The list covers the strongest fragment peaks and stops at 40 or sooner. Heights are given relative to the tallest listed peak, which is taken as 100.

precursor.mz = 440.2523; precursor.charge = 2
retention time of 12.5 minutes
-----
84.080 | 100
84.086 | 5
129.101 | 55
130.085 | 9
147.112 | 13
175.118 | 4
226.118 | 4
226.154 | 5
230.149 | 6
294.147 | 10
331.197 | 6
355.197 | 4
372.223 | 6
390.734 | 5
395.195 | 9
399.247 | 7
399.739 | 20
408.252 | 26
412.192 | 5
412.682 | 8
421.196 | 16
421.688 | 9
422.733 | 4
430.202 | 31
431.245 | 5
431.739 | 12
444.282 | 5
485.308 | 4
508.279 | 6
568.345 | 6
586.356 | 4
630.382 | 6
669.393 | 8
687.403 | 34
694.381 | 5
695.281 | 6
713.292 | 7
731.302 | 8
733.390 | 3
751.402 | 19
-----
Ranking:
* KGSVLTM(+15.99)K 99%
Modified residues: oxidation on M7 | Error: +0.6 ppm | Cleavages seen: 6 of 7 | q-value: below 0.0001 | Species: Pisum sativum | Observed mass: 878.490 Da
Ion assignments:
ion	m/z
Imm-K-NH3	84.080
y1-H2O	129.101
y1-NH3	130.085
y1	147.112
y2-CH4SO	230.149
y2	294.147
y3-CH4SO	331.197
b4-NH3	355.197
b4	372.223
y3	395.195
precursor-CH4SO++	408.252
precursor-H2O++	431.245
precursor-NH3++	431.739
y4-CH4SO	444.282
b5	485.308
y4	508.279
b6-H2O	568.345
b6	586.356
y6-CH4SO	630.382
b7-CH4SO	669.393
y7-CH4SO	687.403
y6	694.381
b7	733.390
y7	751.402

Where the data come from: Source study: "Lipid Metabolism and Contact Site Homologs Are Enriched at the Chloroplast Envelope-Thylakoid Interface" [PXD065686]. The analysed material came from Lathyrus oleraceus. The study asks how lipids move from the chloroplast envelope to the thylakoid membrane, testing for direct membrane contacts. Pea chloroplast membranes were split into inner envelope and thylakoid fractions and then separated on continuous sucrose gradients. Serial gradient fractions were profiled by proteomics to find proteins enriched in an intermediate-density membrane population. Experimental condition: material: chloroplast membrane fraction; extract: sucrose gradient membrane fraction, in-gel tryptic digest. The digesting enzyme was trypsin. MS instrument: Orbitrap Eclipse.